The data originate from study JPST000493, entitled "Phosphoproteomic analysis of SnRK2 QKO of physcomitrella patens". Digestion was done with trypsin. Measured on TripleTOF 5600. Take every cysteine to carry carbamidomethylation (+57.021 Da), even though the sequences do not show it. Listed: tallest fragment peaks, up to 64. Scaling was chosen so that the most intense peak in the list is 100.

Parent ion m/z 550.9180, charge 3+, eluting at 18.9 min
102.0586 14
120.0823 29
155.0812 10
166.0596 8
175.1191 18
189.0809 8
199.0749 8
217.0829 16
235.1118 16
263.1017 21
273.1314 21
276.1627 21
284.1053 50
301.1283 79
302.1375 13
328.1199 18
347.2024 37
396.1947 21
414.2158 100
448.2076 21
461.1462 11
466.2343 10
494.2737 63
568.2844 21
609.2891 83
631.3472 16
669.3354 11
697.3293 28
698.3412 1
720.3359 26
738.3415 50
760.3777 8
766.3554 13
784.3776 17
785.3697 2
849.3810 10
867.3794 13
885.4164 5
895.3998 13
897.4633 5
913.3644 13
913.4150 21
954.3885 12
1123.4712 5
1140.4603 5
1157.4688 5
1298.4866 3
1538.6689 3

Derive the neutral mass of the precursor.
Take the m/z, subtract 1.00728, multiply what remains by 3, and you get 1649.732 Da.

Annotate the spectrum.
175.1191 → y1 +R
276.1627 → y2 +T
347.2024 → y3 +A
494.2737 → y4 +F
609.2891 → y5 +D
738.3415 → y6 +E
867.3794 → y7 +E
1140.4603 → y10 +GES
301.1283 → b2 +YH
414.2158 → b3 +L
568.2844 → b5 +PG
697.3293 → b6 +E
784.3776 → b7 +S
913.4150 → b8 +E
1157.4688 → b10 +ED
720.3359 → y6-18
849.3810 → y7-18
1123.4712 → y10-17
766.3554 → b7-18
895.3998 → b8-18
448.2076 → b8-18^2
273.1314 → a2
669.3354 → a6
155.0812 → internal PG
217.0829 → internal ES
263.1017 → internal DF
461.1462 → internal SEED
120.0823 → Imm-F

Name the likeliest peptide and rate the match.
YHLPGESEEDFATR - near certain